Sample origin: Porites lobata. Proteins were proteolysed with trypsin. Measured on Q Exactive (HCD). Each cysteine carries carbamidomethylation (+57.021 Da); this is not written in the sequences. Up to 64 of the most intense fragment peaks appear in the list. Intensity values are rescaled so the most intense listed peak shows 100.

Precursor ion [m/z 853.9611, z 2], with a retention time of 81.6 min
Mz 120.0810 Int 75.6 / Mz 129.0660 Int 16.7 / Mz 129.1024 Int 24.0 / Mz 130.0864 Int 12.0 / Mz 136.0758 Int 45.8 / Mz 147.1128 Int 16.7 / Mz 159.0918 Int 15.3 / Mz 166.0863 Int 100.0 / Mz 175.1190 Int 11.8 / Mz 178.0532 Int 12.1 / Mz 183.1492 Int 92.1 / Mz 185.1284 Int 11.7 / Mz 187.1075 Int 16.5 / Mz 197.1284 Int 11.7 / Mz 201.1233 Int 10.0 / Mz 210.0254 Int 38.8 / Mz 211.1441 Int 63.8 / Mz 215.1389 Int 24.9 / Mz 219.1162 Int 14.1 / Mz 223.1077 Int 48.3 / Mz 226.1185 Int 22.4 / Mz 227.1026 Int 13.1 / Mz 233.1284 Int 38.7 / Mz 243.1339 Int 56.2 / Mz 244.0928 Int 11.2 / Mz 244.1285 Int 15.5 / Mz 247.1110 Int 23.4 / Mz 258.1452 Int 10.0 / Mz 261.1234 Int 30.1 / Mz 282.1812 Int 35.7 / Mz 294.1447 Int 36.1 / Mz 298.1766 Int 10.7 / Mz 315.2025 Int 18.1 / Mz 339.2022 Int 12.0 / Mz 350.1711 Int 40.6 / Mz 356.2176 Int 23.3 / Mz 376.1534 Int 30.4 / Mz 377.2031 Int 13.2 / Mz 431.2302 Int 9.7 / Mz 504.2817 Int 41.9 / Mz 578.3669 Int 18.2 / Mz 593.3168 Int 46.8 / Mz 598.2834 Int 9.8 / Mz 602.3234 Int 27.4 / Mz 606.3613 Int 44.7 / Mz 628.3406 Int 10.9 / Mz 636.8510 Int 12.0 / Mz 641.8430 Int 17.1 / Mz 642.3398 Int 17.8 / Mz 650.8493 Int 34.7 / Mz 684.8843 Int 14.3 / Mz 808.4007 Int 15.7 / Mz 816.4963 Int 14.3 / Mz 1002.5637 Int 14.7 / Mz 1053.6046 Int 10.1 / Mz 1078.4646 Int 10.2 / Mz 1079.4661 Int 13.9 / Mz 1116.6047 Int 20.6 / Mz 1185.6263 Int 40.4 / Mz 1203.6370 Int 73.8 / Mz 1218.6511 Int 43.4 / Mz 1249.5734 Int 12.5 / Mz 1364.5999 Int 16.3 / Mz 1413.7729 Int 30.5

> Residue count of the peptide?
Peptide length = 16 residues.

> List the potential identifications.
1. LELLHPLGENSPIAGF (99%)

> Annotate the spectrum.
y1: 166.0863
int(PL-CO): 183.1492
imm. F: 120.0810
b11: 1203.6370
int(PL): 211.1441
b2: 243.1339
y2: 223.1077
b11-H2O 2+: 593.3168
b5: 606.3613
y5: 504.2817
b11-H2O: 1185.6263
y3: 294.1447
int(PIA): 282.1812
b12 2+: 650.8493
b13: 1413.7729
b11 2+: 602.3234
a2: 215.1389
b3: 356.2176
b10: 1116.6047
a5: 578.3669
b12-NH3 2+: 642.3398
b12-H2O 2+: 641.8430
int(AG): 129.0660
b9: 1002.5637
b7: 816.4963
int(PIAG): 339.2022
int(IA): 185.1284
int(EN): 244.0928
int(SPI): 298.1766
int(PLGENS): 598.2834

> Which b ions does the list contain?
b2, b3, b5, b7, b9, b10, b11, b12 and b13.